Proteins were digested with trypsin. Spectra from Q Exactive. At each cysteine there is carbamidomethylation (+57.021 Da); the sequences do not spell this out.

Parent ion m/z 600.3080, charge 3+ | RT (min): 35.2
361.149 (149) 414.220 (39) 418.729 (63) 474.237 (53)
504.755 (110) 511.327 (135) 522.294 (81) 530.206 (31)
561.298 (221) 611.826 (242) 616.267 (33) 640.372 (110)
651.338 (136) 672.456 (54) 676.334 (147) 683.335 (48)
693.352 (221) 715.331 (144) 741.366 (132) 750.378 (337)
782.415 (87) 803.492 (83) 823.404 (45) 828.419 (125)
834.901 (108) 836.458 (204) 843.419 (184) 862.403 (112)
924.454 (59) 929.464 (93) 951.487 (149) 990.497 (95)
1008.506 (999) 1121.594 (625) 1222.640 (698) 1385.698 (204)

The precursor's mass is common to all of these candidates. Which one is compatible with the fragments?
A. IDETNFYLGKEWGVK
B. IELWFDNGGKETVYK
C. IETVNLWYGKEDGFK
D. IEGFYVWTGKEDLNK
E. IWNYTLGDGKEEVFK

It's E: IWNYTLGDGKEEVFK.

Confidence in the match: high
Matched peaks: 1008.51 y9; 1222.64 y11; 1121.59 y10; 750.38 y13²⁺; 611.83 y11²⁺; 561.30 y10²⁺; 693.35 y12²⁺; 1385.70 y12; 836.46 y7; 843.42 y14²⁺; 951.49 y8; 651.34 y5; 741.37 y13-H2O²⁺; 504.76 y9²⁺; 834.90 y14-NH3²⁺; 990.50 y9-H2O; 522.29 y4; 418.73 y7²⁺; 414.22 b3